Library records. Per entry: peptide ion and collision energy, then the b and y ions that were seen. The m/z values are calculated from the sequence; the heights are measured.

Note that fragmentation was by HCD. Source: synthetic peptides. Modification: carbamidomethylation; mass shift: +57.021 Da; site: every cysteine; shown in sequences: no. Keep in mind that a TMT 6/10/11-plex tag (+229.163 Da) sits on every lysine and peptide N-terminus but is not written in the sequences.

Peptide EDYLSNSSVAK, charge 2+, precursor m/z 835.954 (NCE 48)
359.21 220 b1+
376.28 170 y1+
447.31 140 y2+
474.24 999 b2+
546.38 40 y3+
633.41 20 y4+
637.30 240 b3+
720.45 20 y5+
750.39 90 b4+
837.42 40 b5+
921.52 10 y7+
951.46 30 b6+
1038.49 10 b7+

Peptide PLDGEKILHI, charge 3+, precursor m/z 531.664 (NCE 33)
269.16 350 y2+
382.24 50 y3+
426.80 20 y5++
440.31 20 b2+
495.33 10 y4+
519.83 70 y7++
549.83 410 b6++
555.33 130 b3+
606.37 589 b7++
612.36 10 b4+
662.92 999 b8++
731.45 40 b9++
741.40 10 b5+

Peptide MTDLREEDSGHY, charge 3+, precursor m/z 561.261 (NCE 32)
182.08 60 y1+
319.14 90 y2+
361.21 30 b1+
376.16 10 y3+
423.74 20 b5++
462.26 20 b2+
463.19 70 y4+
552.78 30 b7++
553.25 500 y9++
577.29 859 b3+
610.29 270 b8++
653.81 110 b9++
682.32 999 b10++
690.37 30 b4+
707.26 10 y6+
750.85 120 b11++
836.31 20 y7+

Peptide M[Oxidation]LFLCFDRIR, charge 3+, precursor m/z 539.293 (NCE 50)
175.12 999 y1+
222.66 579 y3++
280.17 40 y4++
288.20 410 y2+
353.70 80 y5++
377.21 360 b1+
433.72 50 y6++
444.30 150 y3+
490.29 180 b2+
559.33 20 y4+
563.79 50 y8++
620.34 20 y9++
637.36 40 b3+
706.40 20 y5+
866.43 30 y6+